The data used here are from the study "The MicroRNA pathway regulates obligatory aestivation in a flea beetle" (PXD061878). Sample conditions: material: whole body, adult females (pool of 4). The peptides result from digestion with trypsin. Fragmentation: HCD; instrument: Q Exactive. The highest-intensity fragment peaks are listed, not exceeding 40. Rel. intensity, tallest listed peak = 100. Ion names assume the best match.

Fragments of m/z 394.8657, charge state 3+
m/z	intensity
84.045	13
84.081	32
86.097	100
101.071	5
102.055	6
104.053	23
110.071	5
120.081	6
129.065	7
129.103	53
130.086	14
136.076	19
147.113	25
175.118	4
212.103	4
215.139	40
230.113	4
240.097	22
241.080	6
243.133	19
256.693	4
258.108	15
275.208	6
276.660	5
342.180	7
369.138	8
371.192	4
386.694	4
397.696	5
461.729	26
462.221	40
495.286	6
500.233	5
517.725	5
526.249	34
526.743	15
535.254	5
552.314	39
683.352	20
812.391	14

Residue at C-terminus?
Lysine, symbol K.

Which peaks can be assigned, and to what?
y1 147.11 | y2 275.21 | y4 495.29 | y5 552.31 | y5^2+ 276.66 | y6 683.35 | y6^2+ 342.18 | y7 812.39 | y9^2+ 535.25 | b2 243.13 | b3 371.19 | b4 500.23 | y1-H2O 129.10 | y1-NH3 130.09 | y7-H2O^2+ 397.70 | y8-H2O^2+ 461.73 | y8-NH3^2+ 462.22 | y9-H2O^2+ 526.25 | y9-NH3^2+ 526.74 | a2 215.14 | int(EQ-CO) 230.11 | int(EQ-H2O) 240.10 | int(EQ) 258.11 | immonium E-H2O 84.05 | immonium K-NH3 84.08 | immonium L/I 86.10 | immonium Q 101.07 | immonium E 102.06 | immonium M 104.05 | immonium Y 136.08

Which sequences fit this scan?
LEQEMGGYKK [99%]

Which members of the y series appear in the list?
y1, y2, y4, y5, y6, y7 and y9.

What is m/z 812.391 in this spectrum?
You are looking at y7 at m/z 812.391, which corresponds to the last 7 residues (EMGGYKK), charge 1+.

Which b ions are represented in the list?
b2, b3 and b4.